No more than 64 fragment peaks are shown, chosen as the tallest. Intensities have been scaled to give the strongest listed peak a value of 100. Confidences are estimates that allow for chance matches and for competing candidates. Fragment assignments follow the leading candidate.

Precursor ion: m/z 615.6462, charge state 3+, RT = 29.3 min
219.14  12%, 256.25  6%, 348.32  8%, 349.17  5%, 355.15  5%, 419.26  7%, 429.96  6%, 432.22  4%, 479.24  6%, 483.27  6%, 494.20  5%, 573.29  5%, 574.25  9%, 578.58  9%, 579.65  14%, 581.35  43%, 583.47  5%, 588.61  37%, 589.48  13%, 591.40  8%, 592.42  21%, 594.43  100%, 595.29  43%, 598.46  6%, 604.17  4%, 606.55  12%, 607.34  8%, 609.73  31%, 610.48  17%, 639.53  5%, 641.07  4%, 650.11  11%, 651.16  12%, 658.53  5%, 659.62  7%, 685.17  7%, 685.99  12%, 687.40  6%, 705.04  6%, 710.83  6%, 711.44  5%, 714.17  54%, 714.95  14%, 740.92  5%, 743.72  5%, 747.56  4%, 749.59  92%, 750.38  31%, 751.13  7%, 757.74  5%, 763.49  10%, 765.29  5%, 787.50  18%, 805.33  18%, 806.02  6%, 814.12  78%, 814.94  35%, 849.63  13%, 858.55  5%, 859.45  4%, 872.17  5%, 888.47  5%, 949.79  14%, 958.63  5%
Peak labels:
* 219.14 = b2
* 348.32 = b3
* 419.26 = b4
* 592.42 = y11++
* 598.46 = b12++
* 609.73 = p-H2O+++
* 650.11 = y12++
* 714.17 = y14++
* 749.59 = y15++
* 787.50 = y7
* 814.12 = y16++
* 849.63 = y17++
* 858.55 = y8
* 888.47 = b9
Sequence: M(ox)AEAGADILVAHMGLTTK
Probability: 99%
Other possibilities: n/a
Modified residues: oxidation on M1
Elemental formula: C78H133N21O26S2
Calculated monoisotopic mass: 1843.9172 Da
Precursor error: -0.2 ppm
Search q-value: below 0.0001
Measured neutral mass: 1843.917 Da

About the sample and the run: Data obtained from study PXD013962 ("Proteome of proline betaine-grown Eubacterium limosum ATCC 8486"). The sample originates from Eubacterium limosum. The study asks which enzymes let the human gut acetogen Eubacterium limosum demethylate proline betaine to N-methyl proline. Cells grown on defined medium with proline betaine were profiled by proteomics, and the proteomes were compared with lactate-grown cells to find the proline betaine:tetrahydrofolate methyltransferase system. Recorded for this sample: strain: ATCC 8486; material: cells; medium: defined medium with 50 mM proline betaine; treatment: growth substrate proline betaine. Protease for the digest: trypsin. The mass spectrometer was Orbitrap Fusion. Fragments were measured at unit resolution, so match them within 0.5 m/z.